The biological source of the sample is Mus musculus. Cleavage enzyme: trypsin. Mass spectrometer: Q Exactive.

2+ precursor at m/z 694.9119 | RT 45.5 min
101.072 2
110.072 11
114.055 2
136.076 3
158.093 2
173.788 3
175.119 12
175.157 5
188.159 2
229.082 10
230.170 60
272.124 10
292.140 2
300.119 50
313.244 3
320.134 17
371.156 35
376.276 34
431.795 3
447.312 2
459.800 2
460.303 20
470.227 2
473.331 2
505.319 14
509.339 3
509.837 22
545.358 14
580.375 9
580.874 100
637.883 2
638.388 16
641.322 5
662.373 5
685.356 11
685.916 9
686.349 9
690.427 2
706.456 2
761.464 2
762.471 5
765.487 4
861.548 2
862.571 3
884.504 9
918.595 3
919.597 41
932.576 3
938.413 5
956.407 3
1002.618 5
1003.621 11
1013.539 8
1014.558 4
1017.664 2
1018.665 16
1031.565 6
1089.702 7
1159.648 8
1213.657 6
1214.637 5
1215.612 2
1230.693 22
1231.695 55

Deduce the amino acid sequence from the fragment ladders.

Converting the precursor at m/z 694.9119 (2+) to neutral mass gives 1387.809 Da.

y series read C-terminus first; origin at water plus a proton (19.018):
y1 376.276: +357.258 = K(+229.16)
y2 505.319: +129.043 = E
y3 862.571: +357.252 = K(+229.16)
y4 919.597: +57.026 = G
y5 1018.665: +99.068 = V
y6 1089.702: +71.037 = A
Last y ion to MH+: 299.11 = an unresolved gap

Series: b; read from: N-terminus; start: a proton (1.007):
b1 114.055: +113.048 = A with the terminal +42.01
b2 229.082: +115.027 = D
b3 300.119: +71.037 = A
b4 371.156: +71.037 = A
b5 470.227: +99.071 = V
b7 884.504: +414.277 = possibly G + K(+229.16)
b8 1013.539: +129.035 = E
From the last b ion to the whole peptide (MH+ - H2O): 357.27 = K(+229.16)

The matched peptide is [+42.0106]-ADAAVGK[+229.1629]EK[+229.1629], calculated mass 1387.808 Da.

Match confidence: 99%
Fragment ions:
ion	m/z
y1	376.276
y2	505.319
y3	862.571
y4	919.597
y4++	460.303
y5	1018.665
y5++	509.837
y6	1089.702
y6++	545.358
y7++	580.874
y8++	638.388
b1	114.055
b2	229.082
b3	300.119
b4	371.156
b5	470.227
b7	884.504
b8	1013.539
a3	272.124
intact tag	230.170